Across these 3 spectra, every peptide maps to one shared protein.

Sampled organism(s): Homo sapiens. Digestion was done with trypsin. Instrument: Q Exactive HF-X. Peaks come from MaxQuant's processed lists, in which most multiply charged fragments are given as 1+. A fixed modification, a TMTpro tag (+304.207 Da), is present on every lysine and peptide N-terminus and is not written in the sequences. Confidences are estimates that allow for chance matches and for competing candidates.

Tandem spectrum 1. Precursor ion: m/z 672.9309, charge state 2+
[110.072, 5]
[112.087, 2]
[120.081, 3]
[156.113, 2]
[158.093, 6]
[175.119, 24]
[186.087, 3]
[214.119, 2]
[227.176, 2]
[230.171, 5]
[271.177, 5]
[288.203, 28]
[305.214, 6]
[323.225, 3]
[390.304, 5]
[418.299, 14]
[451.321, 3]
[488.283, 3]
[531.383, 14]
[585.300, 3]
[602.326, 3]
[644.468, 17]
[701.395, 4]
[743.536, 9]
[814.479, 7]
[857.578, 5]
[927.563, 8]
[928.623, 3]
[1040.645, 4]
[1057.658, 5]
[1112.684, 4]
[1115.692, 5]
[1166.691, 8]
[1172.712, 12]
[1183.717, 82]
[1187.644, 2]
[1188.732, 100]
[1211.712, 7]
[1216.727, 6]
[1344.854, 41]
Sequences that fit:
* LLLVNAELR (confidence 99%)
Peak assignments: {"imm(R-NH3)": 112.09, "y1-NH3": 158.09, "y1": 175.12, "y2-NH3": 271.18, "y2": 288.20, "cleaved tag": 305.21, "a1": 390.30, "b1": 418.30, "y4": 488.28, "b2": 531.38, "y5-NH3": 585.30, "y5": 602.33, "b3": 644.47, "y6": 701.40, "b4": 743.54, "y7": 814.48, "b5": 857.58, "y8": 927.56, "b6": 928.62, "b7": 1057.66, "precursor": 1344.85}

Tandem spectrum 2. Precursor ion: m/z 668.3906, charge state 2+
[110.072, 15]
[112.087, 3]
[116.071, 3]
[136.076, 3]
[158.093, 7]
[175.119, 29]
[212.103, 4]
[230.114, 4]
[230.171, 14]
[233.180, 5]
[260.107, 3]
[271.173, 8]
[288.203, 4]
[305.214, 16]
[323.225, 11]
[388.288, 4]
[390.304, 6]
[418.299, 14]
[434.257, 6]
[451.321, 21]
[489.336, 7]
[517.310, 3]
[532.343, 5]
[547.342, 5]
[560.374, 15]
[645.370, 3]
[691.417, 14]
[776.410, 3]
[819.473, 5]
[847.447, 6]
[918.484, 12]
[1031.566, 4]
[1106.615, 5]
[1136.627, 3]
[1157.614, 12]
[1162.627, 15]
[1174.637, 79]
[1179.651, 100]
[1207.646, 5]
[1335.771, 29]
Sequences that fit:
* LAAMQTQLR (confidence 99%)
Peak assignments: {"imm(R-NH3)": 112.09, "y1-NH3": 158.09, "y1": 175.12, "y2": 288.20, "cleaved tag": 305.21, "a1": 390.30, "b1": 418.30, "b2": 489.34, "y4": 517.31, "b3": 560.37, "y5": 645.37, "b4": 691.42, "y6": 776.41, "b5": 819.47, "y7": 847.45, "y8": 918.48, "precursor": 1335.77}

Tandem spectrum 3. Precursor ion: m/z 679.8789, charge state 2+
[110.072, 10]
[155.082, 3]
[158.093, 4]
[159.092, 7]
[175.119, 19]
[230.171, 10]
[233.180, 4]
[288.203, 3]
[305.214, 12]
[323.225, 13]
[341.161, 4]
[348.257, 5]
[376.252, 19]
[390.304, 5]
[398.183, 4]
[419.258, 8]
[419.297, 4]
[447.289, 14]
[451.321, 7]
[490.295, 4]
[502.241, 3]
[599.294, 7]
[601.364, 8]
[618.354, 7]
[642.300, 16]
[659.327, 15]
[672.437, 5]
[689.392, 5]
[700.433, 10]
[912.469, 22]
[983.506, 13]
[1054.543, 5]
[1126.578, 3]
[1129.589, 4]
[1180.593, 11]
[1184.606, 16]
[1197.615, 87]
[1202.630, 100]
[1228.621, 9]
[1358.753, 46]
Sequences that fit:
* AAPGVPGWGSR (confidence 99%)
Peak assignments: {"y1-NH3": 158.09, "imm(W)": 159.09, "y1": 175.12, "cleaved tag": 305.21, "internal PGW": 341.16, "a1": 348.26, "b1": 376.25, "internal PGWG": 398.18, "a2": 419.30, "b2": 447.29, "b4": 601.36, "y6-NH3": 642.30, "y6": 659.33, "a5": 672.44, "b5": 700.43, "y9": 912.47, "y10": 983.51, "precursor": 1358.75}

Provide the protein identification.
Rab-interacting lysosomal protein (RILP, Q96NA2).

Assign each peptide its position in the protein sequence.
AAPGVPGWGSR (6-16), LLLVNAELR (151-159), LAAMQTQLR (162-170).

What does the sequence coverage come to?
Of 401 residues, they cover 29 (7%).